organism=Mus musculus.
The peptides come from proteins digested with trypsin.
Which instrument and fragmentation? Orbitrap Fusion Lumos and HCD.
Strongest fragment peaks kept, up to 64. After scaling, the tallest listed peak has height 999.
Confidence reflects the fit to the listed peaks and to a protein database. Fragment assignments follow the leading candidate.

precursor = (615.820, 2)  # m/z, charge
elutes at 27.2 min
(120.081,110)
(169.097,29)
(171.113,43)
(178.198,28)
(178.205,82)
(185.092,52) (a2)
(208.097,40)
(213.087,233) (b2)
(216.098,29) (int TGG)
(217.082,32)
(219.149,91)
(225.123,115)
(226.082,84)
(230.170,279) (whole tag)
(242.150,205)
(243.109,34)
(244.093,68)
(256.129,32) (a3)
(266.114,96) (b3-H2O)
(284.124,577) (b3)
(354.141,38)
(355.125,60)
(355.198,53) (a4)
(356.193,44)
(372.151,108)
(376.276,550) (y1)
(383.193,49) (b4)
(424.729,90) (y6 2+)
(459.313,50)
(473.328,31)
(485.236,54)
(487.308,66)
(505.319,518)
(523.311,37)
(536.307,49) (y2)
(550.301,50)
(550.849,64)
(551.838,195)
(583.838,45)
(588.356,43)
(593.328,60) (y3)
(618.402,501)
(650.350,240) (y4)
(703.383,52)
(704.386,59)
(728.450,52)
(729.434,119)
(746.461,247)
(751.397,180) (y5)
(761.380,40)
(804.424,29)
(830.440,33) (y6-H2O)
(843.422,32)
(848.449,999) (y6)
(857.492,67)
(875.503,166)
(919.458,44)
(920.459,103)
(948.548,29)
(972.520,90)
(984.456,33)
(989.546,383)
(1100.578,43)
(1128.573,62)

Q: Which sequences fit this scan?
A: DPAVPTGGC[Carbamidomethyl]K[TMT6plex] (confidence 99%)